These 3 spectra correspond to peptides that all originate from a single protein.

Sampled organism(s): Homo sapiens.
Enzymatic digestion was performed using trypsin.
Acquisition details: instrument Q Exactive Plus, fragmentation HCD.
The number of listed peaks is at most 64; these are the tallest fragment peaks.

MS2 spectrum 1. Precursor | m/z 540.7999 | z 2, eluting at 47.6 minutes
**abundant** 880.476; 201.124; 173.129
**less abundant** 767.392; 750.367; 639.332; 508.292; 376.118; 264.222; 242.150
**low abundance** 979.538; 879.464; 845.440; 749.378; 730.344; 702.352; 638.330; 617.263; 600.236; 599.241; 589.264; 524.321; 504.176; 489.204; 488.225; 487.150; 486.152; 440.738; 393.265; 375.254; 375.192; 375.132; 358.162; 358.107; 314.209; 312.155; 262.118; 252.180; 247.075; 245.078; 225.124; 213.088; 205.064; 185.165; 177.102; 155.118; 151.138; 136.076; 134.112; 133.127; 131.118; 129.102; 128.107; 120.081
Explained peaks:
mz,ion
151.138,y1 +K(+4.03)
264.222,y2 +L
393.265,y3 +E
508.292,y4 +D
639.332,y5 +M
767.392,y6 +Q
880.476,y7 +L
440.738,y7 2+
979.538,y8 +V
201.124,b2 +TV
314.209,b3 +L
133.127,y1-H2O
134.112,y1-NH3
375.254,y3-H2O
749.378,y6-H2O
750.367,y6-NH3
375.192,y6-H2O 2+
173.129,a2
242.150,internal LQ
245.078,internal DE
247.075,internal MD
358.107,internal MDE-H2O
358.162,internal DEL
375.132,internal QMD
376.118,internal MDE
489.204,internal MDEL
504.176,internal QMDE
Rank 1: TVLQMDELK(+4.03)
Confidence: high, 99%

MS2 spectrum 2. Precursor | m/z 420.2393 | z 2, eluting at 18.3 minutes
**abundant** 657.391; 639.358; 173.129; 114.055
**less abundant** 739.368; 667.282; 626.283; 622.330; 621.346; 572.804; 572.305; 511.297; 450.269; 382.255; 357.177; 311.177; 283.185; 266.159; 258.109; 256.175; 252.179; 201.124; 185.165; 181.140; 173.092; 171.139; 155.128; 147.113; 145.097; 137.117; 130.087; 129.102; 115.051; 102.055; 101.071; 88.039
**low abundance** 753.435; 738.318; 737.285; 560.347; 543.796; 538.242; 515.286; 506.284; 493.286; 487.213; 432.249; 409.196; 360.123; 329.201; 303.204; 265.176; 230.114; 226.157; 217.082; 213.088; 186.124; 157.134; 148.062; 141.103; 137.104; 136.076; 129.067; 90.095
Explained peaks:
mz,ion
155.128,y1 +K(+8.01)
283.185,y2 +Q
382.255,y3 +V
511.297,y4 +E
639.358,y5 +Q
201.124,b2 +SI
137.117,y1-H2O
265.176,y2-H2O
266.159,y2-NH3
493.286,y4-H2O
621.346,y5-H2O
622.330,y5-NH3
173.129,a2
357.177,internal QEV
101.071,Imm-Q
102.055,Imm-E
Rank 1: SIQEVQK(+8.01)
Confidence: high, 99%

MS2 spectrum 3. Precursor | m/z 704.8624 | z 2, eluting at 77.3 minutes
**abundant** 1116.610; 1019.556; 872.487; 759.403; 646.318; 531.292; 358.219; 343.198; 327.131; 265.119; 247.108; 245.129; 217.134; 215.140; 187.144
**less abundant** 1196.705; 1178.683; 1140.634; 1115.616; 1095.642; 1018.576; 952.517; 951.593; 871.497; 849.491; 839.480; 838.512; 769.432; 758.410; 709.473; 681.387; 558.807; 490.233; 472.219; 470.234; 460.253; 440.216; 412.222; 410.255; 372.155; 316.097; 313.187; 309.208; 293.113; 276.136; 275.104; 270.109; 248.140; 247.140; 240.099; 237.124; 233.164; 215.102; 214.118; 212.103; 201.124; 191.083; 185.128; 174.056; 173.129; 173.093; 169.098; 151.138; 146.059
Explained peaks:
mz,ion
185.128,y1 +R(+10.01)
313.187,y2 +Q
460.253,y3 +F
531.292,y4 +A
646.318,y5 +D
759.403,y6 +L
872.487,y7 +I
1019.556,y8 +F
1116.610,y9 +P
558.807,y9 2+
293.113,b2 +EY
275.104,b2-H2O
372.155,b3-H2O
265.119,a2
217.134,internal PF-CO
245.129,internal PF
248.140,internal FQ-CO
276.136,internal FQ
Rank 1: EYPFILDAFQR(+10.01)
Confidence: high, 99%

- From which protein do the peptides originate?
  Exosome RNA helicase MTR4 (MTREX, P42285).

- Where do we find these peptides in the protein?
  EYPFILDAFQR (135-145), SIQEVQK (762-768), TVLQMDELK (844-852).

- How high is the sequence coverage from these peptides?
  27 of 1042 amino acid residues (3%).